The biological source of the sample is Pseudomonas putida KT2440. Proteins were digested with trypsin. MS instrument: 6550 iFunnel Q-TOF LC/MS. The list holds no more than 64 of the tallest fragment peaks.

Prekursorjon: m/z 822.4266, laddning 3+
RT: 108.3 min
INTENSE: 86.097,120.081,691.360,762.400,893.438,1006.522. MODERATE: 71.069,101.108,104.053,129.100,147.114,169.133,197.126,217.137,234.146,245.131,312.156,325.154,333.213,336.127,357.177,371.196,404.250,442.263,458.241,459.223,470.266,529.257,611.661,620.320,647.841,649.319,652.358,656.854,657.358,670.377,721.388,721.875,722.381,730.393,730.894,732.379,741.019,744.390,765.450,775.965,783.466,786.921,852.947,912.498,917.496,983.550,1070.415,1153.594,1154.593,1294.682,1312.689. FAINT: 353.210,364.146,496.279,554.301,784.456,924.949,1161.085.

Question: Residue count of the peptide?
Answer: 24 residues.

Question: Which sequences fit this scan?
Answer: LGAEVTVLEALDTFLMAADTAVSK (confidence 99%)

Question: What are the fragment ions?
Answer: y1 at 147.11; y2 at 234.15; y3 at 333.21; y4 at 404.25; y6 at 620.32; y7 at 691.36; y8 at 762.40; y9 at 893.44; y10 at 1006.52; y11 at 1153.59; b4 at 371.20; b5 at 470.27; b7 at 670.38; b8 at 783.47; b9 at 912.50; b10 at 983.55; b13 at 1312.69; y8-H2O at 744.39; b7-H2O at 652.36; b8-H2O at 765.45; b13-H2O at 1294.68; a5 at 442.26; internal LM-CO at 217.14; internal LM at 245.13; internal GAEV at 357.18; imm(L/I) at 86.10; imm(K) at 101.11; imm(M) at 104.05; imm(F) at 120.08; y11 isotope at 1154.59

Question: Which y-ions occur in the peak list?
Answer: y1, y2, y3, y4, y6, y7, y8, y9, y10 and y11.